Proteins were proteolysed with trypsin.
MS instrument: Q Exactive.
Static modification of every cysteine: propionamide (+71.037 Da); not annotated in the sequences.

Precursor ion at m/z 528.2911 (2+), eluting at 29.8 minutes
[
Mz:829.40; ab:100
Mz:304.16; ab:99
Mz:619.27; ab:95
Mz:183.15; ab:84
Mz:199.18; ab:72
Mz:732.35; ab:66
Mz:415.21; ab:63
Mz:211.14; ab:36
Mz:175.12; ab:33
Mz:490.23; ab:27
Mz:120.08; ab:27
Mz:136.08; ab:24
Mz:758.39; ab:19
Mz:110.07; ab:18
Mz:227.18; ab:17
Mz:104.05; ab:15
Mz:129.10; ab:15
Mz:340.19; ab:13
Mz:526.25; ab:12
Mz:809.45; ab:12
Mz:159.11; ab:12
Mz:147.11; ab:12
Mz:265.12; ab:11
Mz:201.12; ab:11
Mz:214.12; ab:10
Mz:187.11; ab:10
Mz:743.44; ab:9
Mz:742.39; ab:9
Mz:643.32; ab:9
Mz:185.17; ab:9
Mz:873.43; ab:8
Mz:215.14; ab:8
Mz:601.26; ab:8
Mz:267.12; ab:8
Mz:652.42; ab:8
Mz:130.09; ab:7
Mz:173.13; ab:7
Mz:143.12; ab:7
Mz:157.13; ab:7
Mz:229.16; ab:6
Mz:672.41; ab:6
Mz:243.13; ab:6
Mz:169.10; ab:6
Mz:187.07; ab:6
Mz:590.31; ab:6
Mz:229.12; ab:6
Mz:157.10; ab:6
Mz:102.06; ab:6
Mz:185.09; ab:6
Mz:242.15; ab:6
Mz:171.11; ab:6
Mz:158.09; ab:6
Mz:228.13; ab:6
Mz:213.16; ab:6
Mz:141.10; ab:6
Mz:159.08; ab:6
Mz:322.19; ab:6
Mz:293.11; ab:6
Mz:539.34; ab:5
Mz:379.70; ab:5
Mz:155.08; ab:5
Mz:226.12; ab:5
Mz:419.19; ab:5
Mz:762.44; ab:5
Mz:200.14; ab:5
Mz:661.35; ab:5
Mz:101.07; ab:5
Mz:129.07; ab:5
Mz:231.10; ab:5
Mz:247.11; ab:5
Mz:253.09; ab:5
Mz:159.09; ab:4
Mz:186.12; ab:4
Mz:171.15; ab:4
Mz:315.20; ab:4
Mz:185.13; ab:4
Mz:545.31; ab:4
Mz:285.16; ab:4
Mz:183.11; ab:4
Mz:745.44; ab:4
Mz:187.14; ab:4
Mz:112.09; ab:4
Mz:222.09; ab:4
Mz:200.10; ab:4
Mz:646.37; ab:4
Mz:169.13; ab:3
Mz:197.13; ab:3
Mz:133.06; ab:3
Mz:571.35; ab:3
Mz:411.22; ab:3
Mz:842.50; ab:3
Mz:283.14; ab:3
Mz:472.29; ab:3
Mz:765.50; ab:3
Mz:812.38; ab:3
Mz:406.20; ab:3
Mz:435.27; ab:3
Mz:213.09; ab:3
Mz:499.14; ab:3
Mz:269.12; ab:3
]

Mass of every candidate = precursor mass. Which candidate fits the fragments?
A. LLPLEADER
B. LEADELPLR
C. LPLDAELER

Choice A, LLPLEADER. Match counts for b and y ions: 9 for A, 2 for B and 4 for C.

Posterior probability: 0.99
Ions assigned: 102.06 Imm-E; 112.09 Imm-R-NH3; 158.09 y1-NH3; 159.08 internal AD-CO; 175.12 y1; 183.15 internal LP-CO; 187.07 internal AD; 199.18 a2; 211.14 internal LP; 215.14 internal LE-CO; 227.18 b2; 243.13 internal LE; 304.16 y2; 340.19 internal PLE; 406.20 y7-H2O 2+; 411.22 internal PLEA; 415.21 y7 2+; 419.19 y3; 490.23 y4; 526.25 internal PLEAD; 601.26 y5-H2O; 619.27 y5; 732.35 y6; 812.38 y7-NH3; 829.40 y7